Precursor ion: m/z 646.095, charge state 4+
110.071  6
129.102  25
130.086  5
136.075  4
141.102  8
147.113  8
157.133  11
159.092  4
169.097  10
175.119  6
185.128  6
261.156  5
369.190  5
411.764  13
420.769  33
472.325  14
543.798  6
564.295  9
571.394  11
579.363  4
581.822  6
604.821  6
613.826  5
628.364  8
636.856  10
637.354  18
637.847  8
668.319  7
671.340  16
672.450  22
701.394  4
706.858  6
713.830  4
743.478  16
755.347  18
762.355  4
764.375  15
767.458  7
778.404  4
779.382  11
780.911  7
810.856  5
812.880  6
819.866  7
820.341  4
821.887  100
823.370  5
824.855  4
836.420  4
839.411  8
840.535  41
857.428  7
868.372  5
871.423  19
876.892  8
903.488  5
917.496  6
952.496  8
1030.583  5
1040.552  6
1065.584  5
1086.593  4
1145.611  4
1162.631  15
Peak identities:
175.119,y1 +R
472.325,y4 +ALI
571.394,y5 +V
743.478,y7 +AT
840.535,y8 +P
420.769,y8++
701.394,b7
903.488,b9 +TT
1040.552,b10 +H
564.295,b11++ +S
613.826,b12++ +V
671.340,b13++ +D
706.858,b14++ +A
764.375,b15++ +D
821.887,b16++ +D
871.423,b17++ +V
411.764,y8-H2O++
604.821,b12-H2O++
812.880,b16-H2O++
141.102,internal PA-CO
157.133,internal AL-CO
169.097,internal PA
185.128,internal AL
110.071,immonium H
Proposed peptides:
- SRTGVSITTHSVDADDVPATVALIR - 99%
Modified residues: none; Theoretical neutral mass: 2580.3507 Da; Intensity explained: 55%; Source protein: Saccharopine dehydrogenase (Amuc_0148, B2ULU8); Order not fixed by the main ion series: S1-I7, A19-T20, A22-I24

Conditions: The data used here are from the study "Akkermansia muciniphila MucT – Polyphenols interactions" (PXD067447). The biological source of the sample is Akkermansia muciniphila ATCC BAA-835. Experimental condition: strain: MucT (ATCC BAA-835); material: cells; medium: basal medium; treatment: vehicle control; time: 12 h. Proteolysis was carried out with trypsin. Spectra were recorded on Orbitrap Exploris 480 using HCD fragmentation.